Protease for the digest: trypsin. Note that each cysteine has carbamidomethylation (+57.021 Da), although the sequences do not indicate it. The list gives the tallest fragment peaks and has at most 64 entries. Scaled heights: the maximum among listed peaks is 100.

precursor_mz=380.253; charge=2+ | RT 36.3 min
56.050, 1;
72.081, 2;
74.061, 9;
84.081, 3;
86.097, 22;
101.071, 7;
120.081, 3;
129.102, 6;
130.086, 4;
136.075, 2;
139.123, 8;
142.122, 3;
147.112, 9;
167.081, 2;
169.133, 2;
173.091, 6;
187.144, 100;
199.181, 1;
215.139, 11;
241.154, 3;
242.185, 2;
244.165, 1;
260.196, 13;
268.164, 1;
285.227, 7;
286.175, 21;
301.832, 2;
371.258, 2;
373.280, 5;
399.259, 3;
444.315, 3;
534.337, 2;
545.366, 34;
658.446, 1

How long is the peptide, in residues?
The peptide has 7 residues.

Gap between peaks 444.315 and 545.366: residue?
Peak-to-peak difference 101.051; matches threonine (T), residue mass 101.048.

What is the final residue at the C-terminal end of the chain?
Lysine (K)

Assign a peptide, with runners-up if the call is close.
TITALLK
Match probability: 95%

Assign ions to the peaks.
| m/z | ion |
|---|---|
| 147.112 | y1 |
| 260.196 | y2 |
| 373.280 | y3 |
| 444.315 | y4 |
| 545.366 | y5 |
| 658.446 | y6 |
| 215.139 | b2 |
| 129.102 | y1-H2O |
| 130.086 | y1-NH3 |
| 242.185 | y2-H2O |
| 74.061 | a1 |
| 187.144 | a2 |
| 173.091 | int(TA) |
| 268.164 | int(ITA-H2O) |
| 286.175 | int(ITA) |
| 399.259 | int(ITAL) |
| 84.081 | immonium K-NH3 |
| 86.097 | immonium L/I |

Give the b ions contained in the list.
b2.

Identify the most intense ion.
Ion: a2. m/z: 187.144. Corresponds to the first 2 residues (TI), charge 1+, minus CO.